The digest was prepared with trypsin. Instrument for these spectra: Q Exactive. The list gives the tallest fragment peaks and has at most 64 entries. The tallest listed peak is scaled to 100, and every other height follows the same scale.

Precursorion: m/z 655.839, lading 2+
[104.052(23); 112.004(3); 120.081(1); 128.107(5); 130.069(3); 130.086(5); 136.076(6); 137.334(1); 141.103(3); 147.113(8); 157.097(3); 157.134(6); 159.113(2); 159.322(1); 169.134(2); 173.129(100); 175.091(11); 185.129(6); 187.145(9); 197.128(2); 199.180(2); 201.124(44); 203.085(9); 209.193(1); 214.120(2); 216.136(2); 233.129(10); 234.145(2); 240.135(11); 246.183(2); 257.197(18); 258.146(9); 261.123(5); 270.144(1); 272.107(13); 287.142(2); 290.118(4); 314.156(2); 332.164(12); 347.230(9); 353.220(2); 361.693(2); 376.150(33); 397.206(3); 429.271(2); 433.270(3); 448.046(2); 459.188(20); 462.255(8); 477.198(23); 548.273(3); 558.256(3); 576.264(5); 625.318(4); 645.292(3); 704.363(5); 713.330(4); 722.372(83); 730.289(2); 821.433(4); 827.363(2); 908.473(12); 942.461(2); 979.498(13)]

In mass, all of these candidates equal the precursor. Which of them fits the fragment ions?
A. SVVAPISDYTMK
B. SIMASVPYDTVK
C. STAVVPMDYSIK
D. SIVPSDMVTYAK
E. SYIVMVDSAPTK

The answer is B.

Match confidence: 99%
Interpreted peaks: 104.052 = imm(M); 130.086 = y1-NH3; 136.076 = imm(Y); 147.113 = y1; 169.134 = internal VP-CO; 173.129 = a2; 175.091 = internal MA-CO; 197.128 = internal VP; 201.124 = b2; 203.085 = internal MA; 233.129 = internal PY-CO; 240.135 = internal ASV-H2O; 246.183 = y2; 258.146 = internal ASV; 261.123 = internal PY; 272.107 = internal MAS-H2O; 290.118 = internal MAS; 314.156 = b3-H2O; 332.164 = b3; 347.230 = y3; 361.693 = y6++; 376.150 = internal PYD; 462.255 = y4; 477.198 = internal PYDT; 576.264 = internal PYDTV; 625.318 = y5; 704.363 = y6-H2O; 722.372 = y6; 821.433 = y7; 908.473 = y8